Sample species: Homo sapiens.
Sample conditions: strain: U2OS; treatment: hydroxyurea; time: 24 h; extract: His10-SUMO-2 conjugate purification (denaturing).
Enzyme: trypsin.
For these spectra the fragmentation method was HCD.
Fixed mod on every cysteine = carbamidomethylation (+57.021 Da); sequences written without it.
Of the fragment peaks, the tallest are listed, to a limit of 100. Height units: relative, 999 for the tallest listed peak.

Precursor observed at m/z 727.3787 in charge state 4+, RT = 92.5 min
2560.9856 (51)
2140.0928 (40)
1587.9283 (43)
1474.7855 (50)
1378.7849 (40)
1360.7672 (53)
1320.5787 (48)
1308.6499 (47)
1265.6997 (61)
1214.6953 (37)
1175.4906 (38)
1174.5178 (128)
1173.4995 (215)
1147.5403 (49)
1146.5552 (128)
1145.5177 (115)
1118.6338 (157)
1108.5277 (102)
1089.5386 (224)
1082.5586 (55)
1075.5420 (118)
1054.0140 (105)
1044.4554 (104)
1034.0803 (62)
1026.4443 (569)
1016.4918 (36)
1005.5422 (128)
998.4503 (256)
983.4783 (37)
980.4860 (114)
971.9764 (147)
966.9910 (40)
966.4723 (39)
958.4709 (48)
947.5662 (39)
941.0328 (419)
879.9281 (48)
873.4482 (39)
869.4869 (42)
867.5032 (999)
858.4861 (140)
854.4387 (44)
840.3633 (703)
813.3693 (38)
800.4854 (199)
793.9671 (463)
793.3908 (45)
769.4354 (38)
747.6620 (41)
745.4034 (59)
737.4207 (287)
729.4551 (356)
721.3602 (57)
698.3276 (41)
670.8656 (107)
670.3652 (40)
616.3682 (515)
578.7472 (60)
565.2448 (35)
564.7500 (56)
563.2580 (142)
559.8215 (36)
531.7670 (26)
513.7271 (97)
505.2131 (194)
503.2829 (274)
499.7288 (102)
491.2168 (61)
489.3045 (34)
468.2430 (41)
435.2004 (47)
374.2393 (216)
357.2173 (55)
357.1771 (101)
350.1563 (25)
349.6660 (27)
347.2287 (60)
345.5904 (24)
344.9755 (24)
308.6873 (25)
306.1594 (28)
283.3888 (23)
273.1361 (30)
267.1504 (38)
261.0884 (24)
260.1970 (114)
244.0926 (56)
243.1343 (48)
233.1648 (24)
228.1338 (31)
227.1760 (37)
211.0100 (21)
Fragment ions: y2 +LK 260.1970, y3 +N 374.2393, y4 +E 503.2829, y5 +I 616.3682, y5++ 308.6873, y6 +I 729.4551, y7 +A 800.4854, y8 +F 947.5662, y13++ 737.4207, y14++ +L 793.9671, y15++ +F 867.5032, y16++ +F 941.0328, y17++ +W 1034.0803, b3 +YRD 435.2004, b4 +Q 563.2580, b6 +YN 840.3633, b7 +W 1026.4443, b7++ 513.7271, b8 +F 1173.4995, b9 +F 1320.5787, b15++ 980.4860, b16++ +F 1054.0140, b17++ +A 1089.5386, y3-NH3 357.2173, y15-H2O++ 858.4861, b7-NH3++ 505.2131, b8-NH3++ 578.7472, b15-NH3++ 971.9764, a7 998.4503, a8 1145.5177, internal II 227.1760, internal NL 228.1338, internal IE 243.1343, internal DQ 244.0926, internal IEN 357.1771
Possible sequences: {"YRDQYNWFFLARPTTFAIIENLK": 0.99}
Modified residues: none
Precursor mass error: -2.0 ppm
Organism: Homo sapiens
Residues whose order the peaks leave open: Y1-D3, Y5-N6, A11-T15, L22-K23